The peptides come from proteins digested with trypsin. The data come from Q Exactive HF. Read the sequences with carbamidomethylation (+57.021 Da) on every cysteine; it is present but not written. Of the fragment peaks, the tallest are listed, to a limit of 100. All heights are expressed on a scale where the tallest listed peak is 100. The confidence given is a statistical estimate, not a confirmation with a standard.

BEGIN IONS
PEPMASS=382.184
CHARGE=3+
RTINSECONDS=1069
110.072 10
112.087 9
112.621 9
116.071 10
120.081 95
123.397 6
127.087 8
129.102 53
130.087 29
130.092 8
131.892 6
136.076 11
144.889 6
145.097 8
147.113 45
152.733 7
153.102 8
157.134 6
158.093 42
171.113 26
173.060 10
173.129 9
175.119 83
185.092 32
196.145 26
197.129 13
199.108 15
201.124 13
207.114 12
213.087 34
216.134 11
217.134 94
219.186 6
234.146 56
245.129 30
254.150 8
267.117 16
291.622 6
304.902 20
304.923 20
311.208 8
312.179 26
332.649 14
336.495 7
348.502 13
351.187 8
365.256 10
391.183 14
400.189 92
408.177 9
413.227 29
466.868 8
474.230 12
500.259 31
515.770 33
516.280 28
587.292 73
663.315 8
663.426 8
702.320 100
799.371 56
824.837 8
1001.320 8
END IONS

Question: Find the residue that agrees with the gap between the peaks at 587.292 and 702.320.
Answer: Gap: 115.028 | Match: aspartate (D) | Residue mass: 115.027

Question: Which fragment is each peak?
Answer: Imm-H 110.072, Imm-R-NH3 112.087, Imm-F 120.081, y1-NH3+ 158.093, a2+ 171.113, y1+ 175.119, internal-PD-CO 185.092, b2+ 199.108, y3++ 207.114, internal-PD 213.087, internal-PF-CO 217.134, internal-PF 245.129, y2+ 312.179, y9+++ 348.502, y7-H2O++ 391.183, y7++ 400.189, y3+ 413.227, y4+ 500.259, y5+ 587.292, y6+ 702.320, y7+ 799.371

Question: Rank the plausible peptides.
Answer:
1. TPFPDSSTHR 99%